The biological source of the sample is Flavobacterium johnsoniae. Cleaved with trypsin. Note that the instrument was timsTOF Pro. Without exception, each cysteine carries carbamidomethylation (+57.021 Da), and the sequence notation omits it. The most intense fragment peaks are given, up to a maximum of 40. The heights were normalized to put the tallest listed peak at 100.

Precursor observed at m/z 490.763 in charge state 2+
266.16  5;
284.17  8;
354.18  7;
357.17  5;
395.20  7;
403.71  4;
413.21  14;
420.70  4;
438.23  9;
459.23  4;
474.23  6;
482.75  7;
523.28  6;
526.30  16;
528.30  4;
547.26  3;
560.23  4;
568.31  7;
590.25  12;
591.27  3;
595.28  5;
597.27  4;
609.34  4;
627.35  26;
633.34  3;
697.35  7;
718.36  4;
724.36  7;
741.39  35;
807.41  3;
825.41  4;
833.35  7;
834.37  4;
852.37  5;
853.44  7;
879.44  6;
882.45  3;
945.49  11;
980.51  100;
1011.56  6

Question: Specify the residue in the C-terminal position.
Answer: K = lysine.

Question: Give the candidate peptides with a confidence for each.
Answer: [-17.0265]-QKNTIEHK - near certain

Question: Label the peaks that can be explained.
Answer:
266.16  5 [y(2)-H2O];
284.17  8 [?];
354.18  7 [b(3)];
357.17  5 [?];
395.20  7 [y(3)-H2O];
403.71  4 [?];
413.21  14 [y(3)];
420.70  4 [?];
438.23  9 [?];
459.23  4 [?];
474.23  6 [?];
482.75  7 [?];
523.28  6 [?];
526.30  16 [y(4)];
528.30  4 [?];
547.26  3 [?];
560.23  4 [?];
568.31  7 [b(5)];
590.25  12 [?];
591.27  3 [?];
595.28  5 [?];
597.27  4 [?];
609.34  4 [y(5)-H2O];
627.35  26 [y(5)];
633.34  3 [?];
697.35  7 [b(6)];
718.36  4 [?];
724.36  7 [y(6)-NH3];
741.39  35 [y(6)];
807.41  3 [?];
825.41  4 [?];
833.35  7 [?];
834.37  4 [?];
852.37  5 [?];
853.44  7 [?];
879.44  6 [?];
882.45  3 [?];
945.49  11 [?];
980.51  100 [parent];
1011.56  6 [?]

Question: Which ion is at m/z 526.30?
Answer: Assignment for m/z 526.30: y(4), i.e. the last 4 residues (IEHK), charge 1+.

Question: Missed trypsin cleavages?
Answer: Count: 1. Location: after K2.

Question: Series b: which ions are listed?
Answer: b3, b5 and b6.